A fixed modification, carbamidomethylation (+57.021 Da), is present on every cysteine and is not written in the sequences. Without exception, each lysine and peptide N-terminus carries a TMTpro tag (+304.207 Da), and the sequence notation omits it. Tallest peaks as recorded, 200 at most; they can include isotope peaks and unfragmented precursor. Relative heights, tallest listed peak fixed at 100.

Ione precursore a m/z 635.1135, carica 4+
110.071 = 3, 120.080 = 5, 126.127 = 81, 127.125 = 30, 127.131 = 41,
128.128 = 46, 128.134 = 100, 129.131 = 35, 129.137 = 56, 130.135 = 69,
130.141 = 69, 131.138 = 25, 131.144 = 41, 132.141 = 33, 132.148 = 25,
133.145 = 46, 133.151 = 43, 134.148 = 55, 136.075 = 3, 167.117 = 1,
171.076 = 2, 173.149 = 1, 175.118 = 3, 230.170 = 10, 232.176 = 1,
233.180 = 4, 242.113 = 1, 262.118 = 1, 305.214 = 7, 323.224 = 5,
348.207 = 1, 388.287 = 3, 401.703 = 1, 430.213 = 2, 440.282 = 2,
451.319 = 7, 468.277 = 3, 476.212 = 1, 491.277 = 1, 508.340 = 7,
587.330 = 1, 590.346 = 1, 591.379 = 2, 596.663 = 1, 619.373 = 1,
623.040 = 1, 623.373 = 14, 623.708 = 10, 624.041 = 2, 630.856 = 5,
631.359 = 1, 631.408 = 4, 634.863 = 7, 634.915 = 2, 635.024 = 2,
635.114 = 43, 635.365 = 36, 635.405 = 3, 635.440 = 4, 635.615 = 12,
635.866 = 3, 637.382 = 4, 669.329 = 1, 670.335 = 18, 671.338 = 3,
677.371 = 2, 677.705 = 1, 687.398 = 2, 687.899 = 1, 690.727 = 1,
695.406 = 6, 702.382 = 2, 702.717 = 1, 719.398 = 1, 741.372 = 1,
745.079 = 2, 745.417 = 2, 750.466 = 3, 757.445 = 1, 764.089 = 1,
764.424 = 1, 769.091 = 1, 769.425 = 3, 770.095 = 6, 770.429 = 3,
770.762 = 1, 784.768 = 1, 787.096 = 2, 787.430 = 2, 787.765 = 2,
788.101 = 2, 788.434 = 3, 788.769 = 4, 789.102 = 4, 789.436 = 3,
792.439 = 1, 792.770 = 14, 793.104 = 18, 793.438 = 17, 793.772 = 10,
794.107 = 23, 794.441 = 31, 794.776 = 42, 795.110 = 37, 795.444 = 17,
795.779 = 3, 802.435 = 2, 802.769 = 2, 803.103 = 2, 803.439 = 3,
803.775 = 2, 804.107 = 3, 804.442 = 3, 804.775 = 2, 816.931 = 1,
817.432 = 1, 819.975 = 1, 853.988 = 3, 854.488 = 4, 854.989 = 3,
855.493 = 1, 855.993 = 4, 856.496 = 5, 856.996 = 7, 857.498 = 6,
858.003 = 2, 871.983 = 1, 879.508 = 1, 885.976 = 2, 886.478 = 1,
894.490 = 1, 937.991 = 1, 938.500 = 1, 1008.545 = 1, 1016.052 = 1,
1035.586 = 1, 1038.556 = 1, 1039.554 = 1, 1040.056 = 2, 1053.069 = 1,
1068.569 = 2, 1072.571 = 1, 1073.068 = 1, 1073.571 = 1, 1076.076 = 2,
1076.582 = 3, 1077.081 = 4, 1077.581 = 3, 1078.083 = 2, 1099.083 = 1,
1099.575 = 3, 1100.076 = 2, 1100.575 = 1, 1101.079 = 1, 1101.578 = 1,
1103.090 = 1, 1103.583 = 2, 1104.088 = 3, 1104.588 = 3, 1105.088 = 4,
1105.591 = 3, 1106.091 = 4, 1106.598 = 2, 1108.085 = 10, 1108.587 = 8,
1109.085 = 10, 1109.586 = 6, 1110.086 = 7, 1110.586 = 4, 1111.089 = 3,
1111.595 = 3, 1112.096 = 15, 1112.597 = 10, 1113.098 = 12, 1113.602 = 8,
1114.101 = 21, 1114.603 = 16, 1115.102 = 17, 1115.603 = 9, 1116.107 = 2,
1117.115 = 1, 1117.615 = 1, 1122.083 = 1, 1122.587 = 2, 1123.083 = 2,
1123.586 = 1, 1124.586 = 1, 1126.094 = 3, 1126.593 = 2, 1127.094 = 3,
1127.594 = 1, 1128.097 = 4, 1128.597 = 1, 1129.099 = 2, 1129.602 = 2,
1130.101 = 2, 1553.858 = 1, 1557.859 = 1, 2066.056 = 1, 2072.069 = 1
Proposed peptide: YSDASKLREEIEGK (confidence 0.99)
Mods: only the fixed ones | Explained intensity: 60% | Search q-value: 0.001 | Protein match: Periostin (POSTN, Q15063) | Organism: Homo sapiens | Measured neutral mass: 2536.425 Da
Fragment ions:
- y1 +K, 451.319
- y2 +G, 508.340
- y3 +E, 637.382
- y4 +I, 750.466
- y5 +E, 879.508
- y6 +E, 1008.545
- y11 3+, 623.373
- y13 2+ +SD, 1035.586
- y13 3+, 690.727
- b1 +Y, 468.277
- b3 +SD, 670.335
- b4 +A, 741.372
- b6 2+ +SK, 630.856
- b7 2+ +L, 687.398
- b10 2+ +REE, 894.490
- b10 3+, 596.663
- b12 3+ +IE, 677.371
- y3-H2O, 619.373
- b10-NH3 2+, 885.976
- a1, 440.282
- precursor 4+, 635.114
- ASK internal, 591.379
- imm. Y, 136.075
- tag ion, 305.214
- reporter, 126.127
- reporter, 127.125
- reporter, 127.131
- reporter, 128.128
- reporter, 128.134
- reporter, 129.131
- reporter, 129.137
- reporter, 130.135
- reporter, 130.141
- reporter, 131.138
- reporter, 131.144
- reporter, 132.141
- reporter, 132.148
- reporter, 133.145
- reporter, 133.151
- reporter, 134.148
- y11 3+ isotope, 623.708
- y11 3+ 2nd isotope, 624.041
- b6 2+ isotope, 631.359
- precursor 4+ isotope, 635.365
- precursor 4+ 2nd isotope, 635.615
- precursor 4+ 3rd isotope, 635.866
- b3 isotope, 671.338
- b12 3+ isotope, 677.705
- b7 2+ isotope, 687.899
- b10-NH3 2+ isotope, 886.478

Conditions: The sample derives from Homo sapiens. The proteins had been digested by trypsin. Instrument: Orbitrap Exploris 480; fragmentation: HCD.